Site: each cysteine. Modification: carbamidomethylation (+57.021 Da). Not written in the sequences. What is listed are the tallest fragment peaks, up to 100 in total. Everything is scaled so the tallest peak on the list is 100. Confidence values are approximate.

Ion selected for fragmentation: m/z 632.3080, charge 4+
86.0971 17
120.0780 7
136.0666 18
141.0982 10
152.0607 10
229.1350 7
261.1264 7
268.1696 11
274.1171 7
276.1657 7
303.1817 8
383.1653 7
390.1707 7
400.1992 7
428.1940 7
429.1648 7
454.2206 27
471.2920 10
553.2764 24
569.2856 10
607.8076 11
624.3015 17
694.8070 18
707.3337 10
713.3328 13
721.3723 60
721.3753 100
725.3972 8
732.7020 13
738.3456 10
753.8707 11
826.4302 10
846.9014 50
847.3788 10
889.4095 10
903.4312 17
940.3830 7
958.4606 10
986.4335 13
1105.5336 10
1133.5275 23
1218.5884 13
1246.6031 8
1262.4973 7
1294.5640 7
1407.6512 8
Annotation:
454.2206 y3 +CFK
553.2764 y4 +V
721.3723 y6 +PA
268.1696 b3 +LGP
707.3337 b6 +YEF
753.8707 b13^2+
846.9014 b15^2+ +EG
903.4312 b16^2+ +I
607.8076 y11-18^2+
390.1707 PYE internal
86.0971 Imm-L/I
120.0780 Imm-F
Proposed peptide: LGPYEFICTGRPDEGIPAVCFK, 0.90
Mass error: -2.1 ppm
Bond coverage: 7 of 21
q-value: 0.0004
Neutral mass: 2525.203 Da

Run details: organism=Escherichia coli. Recorded for this sample: extract: phosphopeptide enrichment. Peptides were generated by digestion with trypsin. The peptides were measured on TripleTOF 5600.